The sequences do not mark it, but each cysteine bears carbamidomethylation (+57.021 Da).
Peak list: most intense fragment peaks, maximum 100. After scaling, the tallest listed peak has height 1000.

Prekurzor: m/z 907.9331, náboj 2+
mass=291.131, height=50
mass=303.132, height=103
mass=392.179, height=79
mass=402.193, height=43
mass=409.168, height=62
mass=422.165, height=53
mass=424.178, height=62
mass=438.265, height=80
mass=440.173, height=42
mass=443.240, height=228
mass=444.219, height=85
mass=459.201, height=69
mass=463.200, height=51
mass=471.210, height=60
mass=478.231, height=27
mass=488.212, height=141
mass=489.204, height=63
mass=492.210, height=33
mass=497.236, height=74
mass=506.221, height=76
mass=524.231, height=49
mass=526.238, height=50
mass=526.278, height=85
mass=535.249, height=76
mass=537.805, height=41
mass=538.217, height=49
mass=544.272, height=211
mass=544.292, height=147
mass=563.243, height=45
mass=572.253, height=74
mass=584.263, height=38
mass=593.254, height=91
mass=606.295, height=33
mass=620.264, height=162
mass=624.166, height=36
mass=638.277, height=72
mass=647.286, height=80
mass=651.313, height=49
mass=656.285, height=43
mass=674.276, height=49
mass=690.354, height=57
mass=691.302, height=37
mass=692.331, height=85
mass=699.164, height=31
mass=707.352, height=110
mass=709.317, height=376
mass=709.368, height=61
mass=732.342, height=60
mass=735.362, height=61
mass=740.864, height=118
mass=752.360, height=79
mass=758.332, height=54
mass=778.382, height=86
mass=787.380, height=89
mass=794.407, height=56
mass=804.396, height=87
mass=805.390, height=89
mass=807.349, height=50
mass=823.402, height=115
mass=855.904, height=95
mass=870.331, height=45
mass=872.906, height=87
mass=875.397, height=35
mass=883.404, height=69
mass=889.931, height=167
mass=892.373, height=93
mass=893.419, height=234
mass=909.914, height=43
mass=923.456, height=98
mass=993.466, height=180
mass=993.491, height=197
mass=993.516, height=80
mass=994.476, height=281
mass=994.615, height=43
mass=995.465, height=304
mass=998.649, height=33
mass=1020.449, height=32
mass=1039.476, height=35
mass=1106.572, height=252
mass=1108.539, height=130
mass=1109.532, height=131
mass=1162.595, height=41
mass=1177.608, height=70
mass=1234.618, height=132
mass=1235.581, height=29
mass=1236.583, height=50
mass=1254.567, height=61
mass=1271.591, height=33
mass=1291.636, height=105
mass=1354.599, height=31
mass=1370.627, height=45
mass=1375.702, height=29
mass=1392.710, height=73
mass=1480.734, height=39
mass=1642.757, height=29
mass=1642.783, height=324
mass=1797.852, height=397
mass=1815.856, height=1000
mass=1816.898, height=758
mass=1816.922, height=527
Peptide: TAYSTGGAITNAYTNGPR
Posterior probability: 0.99
Mods: none
Elemental formula: C77H119N23O28
Theoretical neutral mass: 1813.8595 Da
Precursor error: -4.3 ppm
Bond coverage: 12 of 17
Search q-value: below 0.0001
From protein: SusC-like TonB-dependent receptor (Fjoh_0403, A5FMY7)
Organism: Flavobacterium johnsoniae
Measured neutral mass: 1813.852 Da
Peak identities: b8 709.317, y16 1642.783, y10 1106.572, y4 443.240, y9 993.466, b7-H2O 620.264, y5 544.292, y12 1234.618, b12 1108.539, y6 707.352, y13 1291.636, internal STGG 303.132, b10 923.456, b9-H2O 804.396, y7 778.382, y5-H2O 526.278, b5-H2O 506.221, y9^2+ 497.236, y14 1392.710, b7 638.277, y11 1177.608, b13-NH3 1254.567, b5 524.231, b6-H2O 563.243, b8-H2O 691.302, y8-NH3 875.397, b13 1271.591, b11-NH3 1020.449

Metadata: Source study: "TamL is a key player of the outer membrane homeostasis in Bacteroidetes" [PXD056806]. The analysed material came from Flavobacterium johnsoniae. Sample details: medium: CYE medium. The peptides come from proteins digested with trypsin. Measured on timsTOF Pro.